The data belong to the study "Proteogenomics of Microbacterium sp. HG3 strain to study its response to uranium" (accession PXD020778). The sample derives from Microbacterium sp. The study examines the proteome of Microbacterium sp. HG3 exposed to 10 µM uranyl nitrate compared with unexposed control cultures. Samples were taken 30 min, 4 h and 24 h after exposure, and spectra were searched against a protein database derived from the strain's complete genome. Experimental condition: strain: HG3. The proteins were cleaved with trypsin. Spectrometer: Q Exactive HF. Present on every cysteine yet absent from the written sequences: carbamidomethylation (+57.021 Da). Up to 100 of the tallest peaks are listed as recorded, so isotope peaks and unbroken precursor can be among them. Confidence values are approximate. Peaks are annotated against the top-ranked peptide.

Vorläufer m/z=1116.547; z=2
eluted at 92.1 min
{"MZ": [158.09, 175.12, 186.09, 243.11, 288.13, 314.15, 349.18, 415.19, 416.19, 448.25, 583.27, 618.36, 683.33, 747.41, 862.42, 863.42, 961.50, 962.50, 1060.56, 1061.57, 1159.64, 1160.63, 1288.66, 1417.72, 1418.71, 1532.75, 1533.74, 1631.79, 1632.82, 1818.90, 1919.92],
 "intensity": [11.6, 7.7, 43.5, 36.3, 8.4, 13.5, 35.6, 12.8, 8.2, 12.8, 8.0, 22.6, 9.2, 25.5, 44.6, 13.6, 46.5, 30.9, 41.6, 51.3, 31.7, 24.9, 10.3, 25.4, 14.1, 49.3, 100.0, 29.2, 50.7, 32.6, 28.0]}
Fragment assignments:
y10 isotope 1061.57
y14 1532.75
y9 961.50
y8 862.42
b2 186.09
y10 1060.56
b3 243.11
y3 349.18
y11 1159.64
y9 isotope 962.50
y15 1631.79
y7 747.41
y13 1417.72
y6 618.36
b4 314.15
b5 415.19
y4 448.25
a2 158.09
y12 1288.66
internal-TW 288.13
internal-GATW 416.19
b6-H2O 583.27
y1 175.12
Assignment: NAGATWVDEEVVVDEGLVSSR (very high)
Mods: none
Molecular formula: C95H150N26O36
Monoisotopic mass: 2231.0706 Da
Explained intensity: 69%
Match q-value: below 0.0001
Neutral mass: 2231.079 Da